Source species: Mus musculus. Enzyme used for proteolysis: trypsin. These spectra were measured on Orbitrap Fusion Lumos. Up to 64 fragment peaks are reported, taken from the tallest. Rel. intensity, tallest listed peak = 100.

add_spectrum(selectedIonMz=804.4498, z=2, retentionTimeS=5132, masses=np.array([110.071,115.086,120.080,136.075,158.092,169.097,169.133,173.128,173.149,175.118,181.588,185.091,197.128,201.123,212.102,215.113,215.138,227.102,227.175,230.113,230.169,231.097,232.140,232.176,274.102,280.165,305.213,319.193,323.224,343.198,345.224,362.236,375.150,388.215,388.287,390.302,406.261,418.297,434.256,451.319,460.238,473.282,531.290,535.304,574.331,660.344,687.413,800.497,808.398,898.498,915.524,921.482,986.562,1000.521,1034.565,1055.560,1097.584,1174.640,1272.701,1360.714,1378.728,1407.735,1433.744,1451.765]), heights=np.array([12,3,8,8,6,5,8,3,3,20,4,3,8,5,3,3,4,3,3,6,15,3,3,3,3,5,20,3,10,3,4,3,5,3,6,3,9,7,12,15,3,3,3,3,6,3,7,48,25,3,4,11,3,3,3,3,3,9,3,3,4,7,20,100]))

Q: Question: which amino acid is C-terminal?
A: R (arginine).

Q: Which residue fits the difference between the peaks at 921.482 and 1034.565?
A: The two peaks differ by 113.083; this matches leucine or isoleucine (L/I), residue mass 113.084.

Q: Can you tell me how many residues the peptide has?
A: 12 amino acid residues.

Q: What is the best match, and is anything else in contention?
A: {"(tmtpro)-ETSADILTQIGR": "very strong"}

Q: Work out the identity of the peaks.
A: 175.118 (y1 +R), 232.140 (y2 +G), 345.224 (y3 +I), 473.282 (y4 +Q), 574.331 (y5 +T), 687.413 (y6 +L), 800.497 (y7 +I), 915.524 (y8 +D), 986.562 (y9 +A), 1174.640 (y11 +TS), 434.256 (b1 +(tmtpro)-E), 535.304 (b2 +T), 808.398 (b5 +SAD), 921.482 (b6 +I), 1034.565 (b7 +L), 158.092 (y1-NH3), 215.113 (y2-NH3), 898.498 (y8-NH3), 406.261 (a1), 274.102 (internal SAD), 343.198 (internal LTQ), 375.150 (internal TSAD), 305.213 (intact tag)